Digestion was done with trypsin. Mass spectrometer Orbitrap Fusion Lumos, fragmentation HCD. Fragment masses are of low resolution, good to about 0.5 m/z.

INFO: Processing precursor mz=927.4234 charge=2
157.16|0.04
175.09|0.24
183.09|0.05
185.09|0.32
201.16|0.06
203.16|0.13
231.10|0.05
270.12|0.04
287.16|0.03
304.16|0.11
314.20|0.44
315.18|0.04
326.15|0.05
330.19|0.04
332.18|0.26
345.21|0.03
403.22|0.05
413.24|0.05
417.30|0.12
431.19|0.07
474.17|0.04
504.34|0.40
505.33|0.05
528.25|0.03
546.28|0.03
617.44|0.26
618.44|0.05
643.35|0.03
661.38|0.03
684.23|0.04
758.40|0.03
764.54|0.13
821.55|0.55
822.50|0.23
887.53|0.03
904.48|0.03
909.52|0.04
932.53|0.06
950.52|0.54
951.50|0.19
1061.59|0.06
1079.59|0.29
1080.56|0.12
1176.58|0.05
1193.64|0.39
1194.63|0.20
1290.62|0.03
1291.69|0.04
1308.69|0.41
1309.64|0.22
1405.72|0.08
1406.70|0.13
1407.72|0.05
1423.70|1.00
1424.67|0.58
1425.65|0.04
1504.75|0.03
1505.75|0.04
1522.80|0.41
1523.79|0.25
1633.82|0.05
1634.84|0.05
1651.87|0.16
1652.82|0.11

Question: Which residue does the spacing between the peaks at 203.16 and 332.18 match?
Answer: The difference is 129.02, which corresponds to glutamate (E), residue mass 129.04.

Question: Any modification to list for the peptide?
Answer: No, there is none to report.

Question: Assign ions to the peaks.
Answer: y12 = 1423.70, y12 isotope = 1424.67, y7 = 821.55, y8 = 950.52, b3-H2O = 314.20, y13 = 1522.80, y11 = 1308.69, y4 = 504.34, y10 = 1193.64, b2-H2O = 185.09, y9 = 1079.59, y5 = 617.44, b3 = 332.18, y13 isotope = 1523.79, y1 or a2 = 175.09, y7 isotope = 822.50, y11 isotope = 1309.64, y10 isotope = 1194.63, y8 isotope = 951.50, y14 = 1651.87, b2 = 203.16, y12-NH3 = 1406.70, y6 = 764.54, y3 = 417.30, y9 isotope = 1080.56, y14 isotope = 1652.82, y2 or a3 = 304.16, y12-H2O = 1405.72, b4 = 431.19, y8-H2O = 932.53, y9-H2O = 1061.59, y12-NH3 isotope = 1407.72, y10-NH3 = 1176.58, y4 isotope = 505.33, y14-H2O = 1633.82, a4 = 403.22, y5 isotope = 618.44, b4-H2O = 413.24, y11-NH3 = 1291.69, y13-NH3 = 1505.75, y1-H2O = 157.16, b5 = 546.28, b5-H2O = 528.25, y13-H2O = 1504.75, b8-NH3 = 887.53, b6-H2O = 643.35, b6 = 661.38, y11-H2O = 1290.62, b8 = 904.48, b7-NH3 = 758.40, y2-NH3 = 287.16

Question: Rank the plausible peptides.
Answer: TTEVDDNEEGFLSIER [confident, 99%]